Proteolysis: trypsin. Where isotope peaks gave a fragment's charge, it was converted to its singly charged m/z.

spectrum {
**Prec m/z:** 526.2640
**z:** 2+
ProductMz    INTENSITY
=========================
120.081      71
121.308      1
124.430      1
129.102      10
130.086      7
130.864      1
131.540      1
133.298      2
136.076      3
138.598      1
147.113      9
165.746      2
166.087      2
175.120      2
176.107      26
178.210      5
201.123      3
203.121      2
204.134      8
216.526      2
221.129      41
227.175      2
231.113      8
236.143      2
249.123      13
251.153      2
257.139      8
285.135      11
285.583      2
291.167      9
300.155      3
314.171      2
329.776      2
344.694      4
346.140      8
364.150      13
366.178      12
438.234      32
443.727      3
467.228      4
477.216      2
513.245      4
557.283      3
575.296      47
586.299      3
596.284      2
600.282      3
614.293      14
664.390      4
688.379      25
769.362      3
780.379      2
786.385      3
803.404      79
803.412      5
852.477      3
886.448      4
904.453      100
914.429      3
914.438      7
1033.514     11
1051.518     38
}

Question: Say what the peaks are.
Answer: 120.081: Imm-F; 129.102: y1-H2O; 130.086: y1-NH3; 147.113: y1; 204.134: y2; 221.129: a2; 231.113: b2-H2O; 249.123: b2; 251.153: int(IH); 257.139: int(HF-CO); 285.135: int(HF); 291.167: y3; 344.694: y6++; 346.140: b3-H2O; 364.150: b3; 366.178: int(DIH); 438.234: y4; 443.727: y8-H2O++; 467.228: int(TDIH); 513.245: int(DIHF); 557.283: y5-H2O; 575.296: y5; 586.299: a5; 596.284: b5-H2O; 614.293: b5; 688.379: y6; 786.385: y7-NH3; 803.404: y7; 886.448: y8-H2O; 904.453: y8; 1051.518: p

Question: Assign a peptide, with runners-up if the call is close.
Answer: FTDIHFSGK
Certainty: firm, 99%
Also possible: none in contention

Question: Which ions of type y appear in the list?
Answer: y1, y2, y3, y4, y5, y6, y7 and y8.

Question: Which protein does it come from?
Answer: NADH-ubiquinone oxidoreductase 75 kDa subunit, mitochondrial (LOC118271651, A0A9R0D7M0, Spodoptera frugiperda), residues 157 to 165 (shared; other genes: 3).

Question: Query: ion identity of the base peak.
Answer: The signal at m/z 904.453 corresponds to y8, namely the last 8 residues (TDIHFSGK), charge 1+.